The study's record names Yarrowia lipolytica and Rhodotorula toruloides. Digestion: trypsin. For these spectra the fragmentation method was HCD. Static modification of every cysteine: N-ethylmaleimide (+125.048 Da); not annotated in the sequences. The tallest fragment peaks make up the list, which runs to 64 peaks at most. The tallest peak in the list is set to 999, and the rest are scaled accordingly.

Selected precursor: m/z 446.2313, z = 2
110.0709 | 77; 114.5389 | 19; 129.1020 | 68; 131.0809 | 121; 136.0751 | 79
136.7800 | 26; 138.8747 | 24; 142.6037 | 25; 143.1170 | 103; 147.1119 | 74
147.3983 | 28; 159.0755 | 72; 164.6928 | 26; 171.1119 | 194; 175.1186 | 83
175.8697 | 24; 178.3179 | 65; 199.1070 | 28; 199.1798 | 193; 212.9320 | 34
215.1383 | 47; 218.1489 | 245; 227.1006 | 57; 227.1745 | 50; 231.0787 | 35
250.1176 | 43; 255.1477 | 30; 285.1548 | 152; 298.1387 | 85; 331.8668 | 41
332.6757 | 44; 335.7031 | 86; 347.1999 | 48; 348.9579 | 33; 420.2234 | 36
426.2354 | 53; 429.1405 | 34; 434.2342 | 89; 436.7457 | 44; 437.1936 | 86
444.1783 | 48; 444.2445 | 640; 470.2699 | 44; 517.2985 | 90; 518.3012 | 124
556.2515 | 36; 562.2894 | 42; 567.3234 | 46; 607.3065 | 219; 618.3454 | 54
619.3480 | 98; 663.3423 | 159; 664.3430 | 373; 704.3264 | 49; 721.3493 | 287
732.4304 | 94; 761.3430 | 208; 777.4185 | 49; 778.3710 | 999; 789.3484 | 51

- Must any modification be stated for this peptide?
  No, there is none to report.

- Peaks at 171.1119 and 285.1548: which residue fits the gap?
  Difference 114.0429, in line with asparagine (N) (residue mass 114.0429).

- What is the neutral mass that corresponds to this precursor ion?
  Neutral mass = 2 × (m/z − 1.00728) = 890.448 Da.

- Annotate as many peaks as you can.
  147.1119 y(1), 218.1489 y(2), 444.2445 y(4), 607.3065 y(5), 721.3493 y(6), 778.3710 y(7), 171.1119 b(2), 285.1548 b(3), 129.1020 y(1)-H2O, 426.2354 y(4)-H2O, 704.3264 y(6)-NH3, 761.3430 y(7)-NH3, 143.1170 a(2), 199.1070 int. PE-CO, 227.1006 int. PE, 298.1387 int. PEA, 136.0751 Y immonium

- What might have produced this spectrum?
  1) LGNYPEAK (almost certain, 99%)

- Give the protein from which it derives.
  Mitochondrial fission 1 protein (AAT19DRAFT_12590, A0A2T0AGP8, Rhodotorula toruloides), residues 117 to 124 (shared; other genes: 3).

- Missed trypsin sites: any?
  Zero missed sites.

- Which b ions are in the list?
  b2 and b3.

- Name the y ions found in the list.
  y1, y2, y4, y5, y6 and y7.